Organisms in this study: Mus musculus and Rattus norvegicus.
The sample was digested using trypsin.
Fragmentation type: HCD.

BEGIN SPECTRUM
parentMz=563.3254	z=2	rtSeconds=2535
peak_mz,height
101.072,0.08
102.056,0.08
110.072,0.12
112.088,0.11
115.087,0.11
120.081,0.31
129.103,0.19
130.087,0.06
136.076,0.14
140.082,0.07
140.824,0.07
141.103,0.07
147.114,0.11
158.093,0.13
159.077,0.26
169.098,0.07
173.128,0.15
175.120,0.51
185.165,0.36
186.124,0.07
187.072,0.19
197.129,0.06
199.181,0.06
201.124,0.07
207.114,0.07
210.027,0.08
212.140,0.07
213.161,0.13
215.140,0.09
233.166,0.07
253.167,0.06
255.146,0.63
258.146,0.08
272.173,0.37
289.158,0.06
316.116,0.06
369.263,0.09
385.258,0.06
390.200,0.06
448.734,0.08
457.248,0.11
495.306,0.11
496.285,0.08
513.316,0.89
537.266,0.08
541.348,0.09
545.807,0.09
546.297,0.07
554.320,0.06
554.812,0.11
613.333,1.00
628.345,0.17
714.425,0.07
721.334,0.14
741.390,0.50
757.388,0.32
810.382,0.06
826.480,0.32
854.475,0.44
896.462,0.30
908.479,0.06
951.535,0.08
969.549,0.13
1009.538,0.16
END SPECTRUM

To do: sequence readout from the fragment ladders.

The neutral mass is 1124.636 Da for the 2+ precursor at m/z 563.3254.

From the C-terminus, the y series, with water plus one proton (19.018) as its origin:
y1 175.120: +156.102 = R
y2 272.173: +97.053 = P
y3 385.258: +113.085 = L/I
y4 513.316: +128.058 = Q
y5 628.345: +115.029 = D
y6 757.388: +129.043 = E
What remains between the final y ion and the whole peptide (MH+)? 368.26 = a gap (residues unknown)

b series, read from the N-terminus, beginning at a proton (1.007):
b2 213.161: +212.154 = possibly L/I + V (order not shown)
b3 369.263: +156.102 = R
b5 613.333: +244.070 = possibly D + E, or M(+15.99) + P (order not shown)
b6 741.390: +128.057 = Q
b7 854.475: +113.085 = L/I
b8 951.535: +97.060 = P
Between the last b ion and the whole peptide (MH+ - H2O): 156.10 = R

From these steps alone: [212.154 Da]REDQLPR. I and L are not distinguished.

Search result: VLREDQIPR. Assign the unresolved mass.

VL accounts for the 212.154 gap (calc. 212.152).
Peptide mass: 1124.630 Da (calculated).

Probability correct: 0.99
Assigned peaks:
- 101.072: immonium Q
- 102.056: immonium E
- 112.088: immonium R-NH3
- 158.093: y1-NH3
- 175.120: y1
- 185.165: a2
- 213.161: b2
- 255.146: y2-NH3
- 272.173: y2
- 369.263: b3
- 385.258: y3
- 448.734: y7-NH3++
- 457.248: y7++
- 495.306: y4-H2O
- 496.285: y4-NH3
- 513.316: y4
- 554.320: p-H2O++
- 554.812: p-NH3++
- 613.333: b5
- 628.345: y5
- 741.390: b6
- 757.388: y6
- 826.480: a7
- 854.475: b7
- 896.462: y7-NH3
- 951.535: b8